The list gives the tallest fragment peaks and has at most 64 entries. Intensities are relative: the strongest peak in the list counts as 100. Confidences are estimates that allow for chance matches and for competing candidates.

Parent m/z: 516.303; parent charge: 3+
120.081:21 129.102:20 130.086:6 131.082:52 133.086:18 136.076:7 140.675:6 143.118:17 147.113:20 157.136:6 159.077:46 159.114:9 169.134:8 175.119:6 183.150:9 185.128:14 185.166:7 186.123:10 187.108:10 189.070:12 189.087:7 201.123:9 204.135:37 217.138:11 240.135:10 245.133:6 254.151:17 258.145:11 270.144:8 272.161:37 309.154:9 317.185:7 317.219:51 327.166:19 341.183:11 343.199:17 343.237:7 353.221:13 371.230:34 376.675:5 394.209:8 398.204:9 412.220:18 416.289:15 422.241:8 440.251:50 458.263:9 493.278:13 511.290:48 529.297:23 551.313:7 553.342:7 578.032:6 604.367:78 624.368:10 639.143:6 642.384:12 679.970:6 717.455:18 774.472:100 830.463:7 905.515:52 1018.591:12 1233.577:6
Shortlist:
  SALASVIMGLSTVLGK | 0.99
Mods: none; Chemical formula: C68H123N17O21S; Theoretical neutral mass: 1545.8800 Da; Intensity explained: 72%; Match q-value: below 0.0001; Neutral mass: 1545.887 Da; Stretches of unproven order: S1-A2, S5-V6, S11-T12
Labelled peaks: 147.11 (y1); 204.14 (y2); 317.22 (y3); 159.11 (y3²⁺); 416.29 (y4); 604.37 (y6); 717.46 (y7); 774.47 (y8); 905.52 (y9); 1018.59 (y10); 159.08 (b2); 272.16 (b3); 343.20 (b4); 529.30 (b6); 642.38 (b7); 129.10 (y1-H2O); 130.09 (y1-NH3); 186.12 (y2-H2O); 187.11 (y2-NH3); 254.15 (b3-H2O); 412.22 (b5-H2O); 511.29 (b6-H2O); 624.37 (b7-H2O); 131.08 (a2); 185.13 (internal AL); 189.07 (internal MG); 189.09 (internal ST); 201.12 (internal LS); 217.14 (internal IM-CO); 240.14 (internal ASV-H2O); 245.13 (internal IM); 258.15 (internal ASV); 371.23 (internal LASV)

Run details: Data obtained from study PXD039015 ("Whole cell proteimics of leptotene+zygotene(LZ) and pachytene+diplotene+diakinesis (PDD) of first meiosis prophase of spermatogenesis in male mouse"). Species: Mus musculus. Cleaved with trypsin. The peptide ions were fragmented by HCD; the mass spectrometer was Q Exactive Plus.